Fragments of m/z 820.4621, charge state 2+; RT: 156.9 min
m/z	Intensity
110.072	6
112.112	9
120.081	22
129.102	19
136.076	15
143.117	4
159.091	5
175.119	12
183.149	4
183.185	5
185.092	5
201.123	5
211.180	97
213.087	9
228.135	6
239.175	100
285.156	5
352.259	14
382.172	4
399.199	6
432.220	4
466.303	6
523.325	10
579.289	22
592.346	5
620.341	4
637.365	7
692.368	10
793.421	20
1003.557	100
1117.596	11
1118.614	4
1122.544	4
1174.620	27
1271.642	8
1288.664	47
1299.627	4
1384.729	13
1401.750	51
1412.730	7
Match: (+26)-LVINGNPITIFQER
Est. probability: 80%
Precursor neutral mass: 1638.910 Da
What each peak is:
a1 112.112
imm. F 120.081
y1 175.119
a2 211.180
internal-IN 228.135
b2 239.175
internal-ING 285.156
b3 352.259
internal-INGN 399.199
y3 432.220
b4 466.303
b5 523.325
y4 579.289
b6-NH3 620.341
b6 637.365
y5 692.368
y6 793.421
y8 1003.557
y9 1117.596
y10 1174.620
y11-NH3 1271.642
y11 1288.664
y12-NH3 1384.729
y12 1401.750

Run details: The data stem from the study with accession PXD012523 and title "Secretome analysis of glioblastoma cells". This sample is of Homo sapiens origin. The study asks which proteins glioblastoma cells secrete under hypoxia in a PERK-dependent way. Conditioned serum-free media from LN308 cells were collected after 72 h under hypoxia or normoxia, with or without the PERK inhibitor GSK2606414, and analysed by label-free shotgun proteomics. Recorded for this sample: strain: LN308 glioblastoma cell line; material: conditioned medium (secretome); medium: serum-free DMEM; extract: ethanol-precipitated proteins, tryptic digest. Proteins were cut into peptides with trypsin. The data come from Q Exactive.